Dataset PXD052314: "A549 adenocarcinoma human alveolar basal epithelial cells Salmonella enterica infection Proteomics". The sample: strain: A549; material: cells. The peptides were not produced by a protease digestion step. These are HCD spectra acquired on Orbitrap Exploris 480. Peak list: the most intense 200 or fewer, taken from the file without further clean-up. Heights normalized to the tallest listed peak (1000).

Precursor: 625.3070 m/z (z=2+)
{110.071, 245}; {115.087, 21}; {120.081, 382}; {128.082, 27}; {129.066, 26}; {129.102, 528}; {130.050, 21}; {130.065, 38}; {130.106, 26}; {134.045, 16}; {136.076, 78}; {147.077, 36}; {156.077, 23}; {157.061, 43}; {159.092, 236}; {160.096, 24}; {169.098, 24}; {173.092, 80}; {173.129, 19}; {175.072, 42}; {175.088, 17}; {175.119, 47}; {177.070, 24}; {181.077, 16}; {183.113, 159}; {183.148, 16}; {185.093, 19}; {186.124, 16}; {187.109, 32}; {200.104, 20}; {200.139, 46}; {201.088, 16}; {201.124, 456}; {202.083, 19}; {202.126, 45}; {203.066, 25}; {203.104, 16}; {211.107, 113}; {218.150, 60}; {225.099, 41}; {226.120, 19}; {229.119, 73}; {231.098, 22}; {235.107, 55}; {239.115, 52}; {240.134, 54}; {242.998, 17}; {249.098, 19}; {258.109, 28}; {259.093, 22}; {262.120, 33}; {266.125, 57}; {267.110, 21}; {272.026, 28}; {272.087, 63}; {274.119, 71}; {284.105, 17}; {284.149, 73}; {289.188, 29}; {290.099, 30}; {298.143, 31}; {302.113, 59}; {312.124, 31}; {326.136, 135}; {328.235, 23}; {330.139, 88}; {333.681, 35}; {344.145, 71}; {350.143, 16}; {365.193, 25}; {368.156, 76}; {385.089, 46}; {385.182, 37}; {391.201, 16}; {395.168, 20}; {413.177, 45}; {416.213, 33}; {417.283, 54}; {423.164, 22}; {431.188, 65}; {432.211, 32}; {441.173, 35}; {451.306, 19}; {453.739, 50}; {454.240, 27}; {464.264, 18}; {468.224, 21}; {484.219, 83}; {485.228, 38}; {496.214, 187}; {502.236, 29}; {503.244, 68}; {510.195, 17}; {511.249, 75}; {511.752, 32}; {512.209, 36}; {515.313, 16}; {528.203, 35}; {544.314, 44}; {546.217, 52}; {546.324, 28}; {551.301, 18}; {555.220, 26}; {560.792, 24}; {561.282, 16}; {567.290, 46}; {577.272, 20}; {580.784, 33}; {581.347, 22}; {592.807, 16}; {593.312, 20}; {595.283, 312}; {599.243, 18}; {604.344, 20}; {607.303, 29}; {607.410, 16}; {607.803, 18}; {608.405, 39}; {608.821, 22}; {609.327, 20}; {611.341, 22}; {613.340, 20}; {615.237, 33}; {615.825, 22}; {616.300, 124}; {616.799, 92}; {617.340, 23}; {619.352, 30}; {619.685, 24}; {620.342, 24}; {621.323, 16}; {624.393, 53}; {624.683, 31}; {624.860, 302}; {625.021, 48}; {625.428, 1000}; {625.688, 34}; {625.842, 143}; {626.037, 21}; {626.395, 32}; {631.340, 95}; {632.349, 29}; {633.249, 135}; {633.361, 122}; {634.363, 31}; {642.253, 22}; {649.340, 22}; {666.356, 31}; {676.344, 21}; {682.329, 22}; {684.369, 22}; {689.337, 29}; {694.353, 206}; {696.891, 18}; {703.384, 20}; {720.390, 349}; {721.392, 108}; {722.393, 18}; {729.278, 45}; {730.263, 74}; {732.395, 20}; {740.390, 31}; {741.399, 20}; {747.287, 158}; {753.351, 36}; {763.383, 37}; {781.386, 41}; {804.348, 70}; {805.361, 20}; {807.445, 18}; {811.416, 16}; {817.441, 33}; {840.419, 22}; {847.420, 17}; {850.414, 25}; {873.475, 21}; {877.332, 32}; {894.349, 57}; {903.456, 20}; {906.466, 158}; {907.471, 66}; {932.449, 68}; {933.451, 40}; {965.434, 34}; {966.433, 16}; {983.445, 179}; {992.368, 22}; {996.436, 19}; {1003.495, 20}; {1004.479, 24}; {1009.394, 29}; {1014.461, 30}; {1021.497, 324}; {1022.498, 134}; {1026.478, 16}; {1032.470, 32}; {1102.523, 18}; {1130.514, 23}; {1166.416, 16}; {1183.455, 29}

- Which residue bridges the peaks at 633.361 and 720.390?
  They sit 87.029 apart, and that matches serine (S) (residue mass 87.032).

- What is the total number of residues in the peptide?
  11 residues in total.

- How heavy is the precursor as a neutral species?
  Taking the proton mass 1.00728 off the m/z and then multiplying by 2 gives 1248.599 Da.

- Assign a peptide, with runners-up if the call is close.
  EVDWSSEKAKA
Confidence: 0.99

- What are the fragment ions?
  218.15 -> y2 +KA, 289.19 -> y3 +A, 417.28 -> y4 +K, 546.32 -> y5 +E, 633.36 -> y6 +S, 720.39 -> y7 +S, 906.47 -> y8 +W, 453.74 -> y8^2, 1021.50 -> y9 +D, 511.25 -> y9^2, 560.79 -> y10^2 +V, 229.12 -> b2 +EV, 344.15 -> b3 +D, 1032.47 -> b9, 580.78 -> b10^2 +K, 200.14 -> y2-18, 1003.50 -> y9-18, 1004.48 -> y9-17, 211.11 -> b2-18, 326.14 -> b3-18, 599.24 -> b5-18, 1014.46 -> b9-18, 201.12 -> a2, 616.30 -> precursor-18^2, 328.24 -> internal KAK, 416.21 -> internal SEKA, 432.21 -> internal SSEK, 159.09 -> W immonium, 160.10 -> W immonium iso1, 202.13 -> a2 iso1, 454.24 -> y8^2 iso1, 511.75 -> y9^2 iso1, 616.80 -> precursor-18^2 iso1, 634.36 -> y6 iso1, 721.39 -> y7 iso1, 722.39 -> y7 iso2, 907.47 -> y8 iso1, 1022.50 -> y9 iso1
Likely also present: TEHQVVSSDFNSDTHSS, 3+, precursor 626.27. Ions: 231.10 -> b2, 330.14 -> y3, 368.16 -> b3, 431.19 -> y4, 496.21 -> b4, 546.22 -> y5, 595.28 -> b5, 633.25 -> y6, 694.35 -> b6, 747.29 -> y7, 781.39 -> b7, 983.45 -> b9, 1009.39 -> y9, 1130.51 -> b10, 1183.46 -> y11